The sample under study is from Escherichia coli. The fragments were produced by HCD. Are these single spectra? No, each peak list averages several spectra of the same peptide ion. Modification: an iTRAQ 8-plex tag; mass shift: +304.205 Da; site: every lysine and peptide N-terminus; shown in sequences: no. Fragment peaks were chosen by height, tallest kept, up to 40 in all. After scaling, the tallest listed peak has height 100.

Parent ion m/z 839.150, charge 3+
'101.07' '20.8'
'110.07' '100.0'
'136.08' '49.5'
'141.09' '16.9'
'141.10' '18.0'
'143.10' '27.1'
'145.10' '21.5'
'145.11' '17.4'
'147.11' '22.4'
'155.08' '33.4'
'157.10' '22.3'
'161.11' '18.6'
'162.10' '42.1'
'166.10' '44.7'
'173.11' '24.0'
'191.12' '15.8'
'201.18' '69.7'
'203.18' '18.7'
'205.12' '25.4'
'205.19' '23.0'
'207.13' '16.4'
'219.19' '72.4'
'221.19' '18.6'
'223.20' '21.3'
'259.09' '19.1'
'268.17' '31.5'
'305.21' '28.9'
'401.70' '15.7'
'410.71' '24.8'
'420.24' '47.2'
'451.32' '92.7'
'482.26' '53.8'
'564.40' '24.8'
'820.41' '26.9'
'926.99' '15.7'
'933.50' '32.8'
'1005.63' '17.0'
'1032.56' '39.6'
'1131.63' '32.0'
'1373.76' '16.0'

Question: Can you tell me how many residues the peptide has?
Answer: A total of 17 residues.

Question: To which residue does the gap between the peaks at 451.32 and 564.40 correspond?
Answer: The observed gap, 113.08, agrees with the residue mass of leucine or isoleucine (L/I), 113.08.

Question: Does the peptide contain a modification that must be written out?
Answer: No, there is none to report.

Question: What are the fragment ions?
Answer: imm Q 101.07 | imm H 110.07 | cleaved tag 305.21 | b1 420.24 | y1 451.32 | y2 564.40 | b5 820.41 | b14++ 926.99 | b6 933.50 | y6 1005.63 | b7 1032.56 | b8 1131.63 | b10 1373.76

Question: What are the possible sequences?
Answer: DQGNTIVVIEHNLDVIK [near certain, 99%]

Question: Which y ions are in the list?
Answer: y1, y2 and y6.

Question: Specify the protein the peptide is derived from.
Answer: UvrABC system protein A (uvrA, P0A698), residues 880 to 896.

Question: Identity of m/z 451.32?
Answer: m/z 451.32 represents y1, namely the last residue (K), charge 1+.